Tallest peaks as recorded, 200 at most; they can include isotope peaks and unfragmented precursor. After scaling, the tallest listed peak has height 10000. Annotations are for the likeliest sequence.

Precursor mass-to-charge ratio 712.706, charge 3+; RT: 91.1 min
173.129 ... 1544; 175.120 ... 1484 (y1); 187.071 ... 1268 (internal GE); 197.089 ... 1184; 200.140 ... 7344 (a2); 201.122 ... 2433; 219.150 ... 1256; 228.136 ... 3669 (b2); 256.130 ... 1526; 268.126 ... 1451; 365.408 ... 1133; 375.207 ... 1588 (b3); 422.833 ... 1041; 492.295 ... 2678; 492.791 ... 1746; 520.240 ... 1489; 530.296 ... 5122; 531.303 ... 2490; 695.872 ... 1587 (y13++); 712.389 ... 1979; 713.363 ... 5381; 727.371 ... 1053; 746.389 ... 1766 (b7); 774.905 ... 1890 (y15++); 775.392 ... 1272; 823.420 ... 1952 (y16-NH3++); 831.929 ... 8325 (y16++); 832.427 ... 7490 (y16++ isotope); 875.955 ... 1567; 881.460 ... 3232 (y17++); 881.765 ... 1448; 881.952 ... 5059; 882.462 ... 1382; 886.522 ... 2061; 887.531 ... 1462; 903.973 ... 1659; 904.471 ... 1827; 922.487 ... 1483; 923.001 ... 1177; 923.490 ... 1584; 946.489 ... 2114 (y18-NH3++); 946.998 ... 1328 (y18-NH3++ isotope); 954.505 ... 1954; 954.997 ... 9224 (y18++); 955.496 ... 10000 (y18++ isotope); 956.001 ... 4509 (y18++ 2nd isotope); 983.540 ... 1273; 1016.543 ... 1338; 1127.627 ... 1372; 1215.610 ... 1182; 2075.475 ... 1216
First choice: NIFVNGTTGEGLSLSVSERR
How sure: 0.90
Formula: C90H150N28O32
Monoisotopic mass: 2135.0971 Da
Intensity explained: 52%
Bonds covered: 6 of 19
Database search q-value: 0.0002
Protein: N-acetylneuraminate lyase (Npl, Q9DCJ9)
Residues: 45-64
Order not shown by the fragments: N1-I2, G6-T7, T8-R19

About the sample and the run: The sample comes from Mus musculus. Cleavage enzyme: trypsin. Recorded with HCD fragmentation (instrument: Orbitrap Exploris 480).